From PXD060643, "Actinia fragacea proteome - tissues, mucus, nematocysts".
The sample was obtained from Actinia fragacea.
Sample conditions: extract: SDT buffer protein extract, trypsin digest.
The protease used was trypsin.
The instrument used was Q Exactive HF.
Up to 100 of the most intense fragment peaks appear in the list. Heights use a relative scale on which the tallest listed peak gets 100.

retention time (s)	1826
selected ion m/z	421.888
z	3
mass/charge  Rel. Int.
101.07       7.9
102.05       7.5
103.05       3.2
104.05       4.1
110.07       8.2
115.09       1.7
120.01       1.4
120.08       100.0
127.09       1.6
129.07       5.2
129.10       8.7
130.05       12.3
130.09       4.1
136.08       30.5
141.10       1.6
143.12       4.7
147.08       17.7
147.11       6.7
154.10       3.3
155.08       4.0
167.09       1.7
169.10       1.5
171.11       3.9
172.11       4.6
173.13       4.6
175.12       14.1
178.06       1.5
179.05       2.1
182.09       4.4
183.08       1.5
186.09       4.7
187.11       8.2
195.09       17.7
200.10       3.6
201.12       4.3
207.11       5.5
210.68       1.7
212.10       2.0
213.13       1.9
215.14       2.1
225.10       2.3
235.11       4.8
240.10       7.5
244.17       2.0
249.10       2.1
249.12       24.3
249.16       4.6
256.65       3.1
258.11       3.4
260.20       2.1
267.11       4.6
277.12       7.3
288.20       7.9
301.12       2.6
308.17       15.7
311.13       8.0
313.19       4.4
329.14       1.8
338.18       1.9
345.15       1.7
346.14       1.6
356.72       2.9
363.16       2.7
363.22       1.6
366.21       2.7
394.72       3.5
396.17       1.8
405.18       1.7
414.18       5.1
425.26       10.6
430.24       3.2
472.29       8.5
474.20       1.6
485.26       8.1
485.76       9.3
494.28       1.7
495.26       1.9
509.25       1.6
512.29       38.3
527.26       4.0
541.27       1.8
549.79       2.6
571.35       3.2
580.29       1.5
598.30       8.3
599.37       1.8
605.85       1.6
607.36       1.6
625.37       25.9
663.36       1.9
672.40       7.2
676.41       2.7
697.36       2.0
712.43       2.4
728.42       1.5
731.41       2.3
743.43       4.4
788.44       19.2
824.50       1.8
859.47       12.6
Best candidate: FEQAYLSHIR [secure]
PTMs: none; Formula: C58H86N16O16; Theoretical neutral mass: 1262.6408 Da; Intensity explained: 63%; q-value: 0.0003; Neutral mass: 1262.642 Da
Peak identities: 101.07: imm Q, 102.05: imm E, 110.07: imm H, 120.08: imm F, 136.08: imm Y, 172.11: internal QA-CO, 173.13: internal LS-CO, 175.12: y1, 200.10: internal QA, 201.12: internal LS, 207.11: internal AY-CO, 213.13: y3++, 225.10: internal SH, 235.11: internal AY, 240.10: internal EQ-H2O, 249.12: a2, 256.65: y4++, 258.11: internal EQ, 277.12: b2, 288.20: y2, 311.13: internal EQA-H2O, 313.19: y5++, 329.14: internal EQA, 338.18: internal LSH, 363.16: internal QAY, 394.72: y6++, 405.18: b3, 425.26: y3, 430.24: y7++, 485.26: y8-H2O++, 485.76: y8-NH3++, 494.28: y4-H2O, 495.26: y4-NH3, 512.29: y4, 549.79: y9-H2O++, 607.36: y5-H2O, 625.37: y5, 788.44: y6, 859.47: y7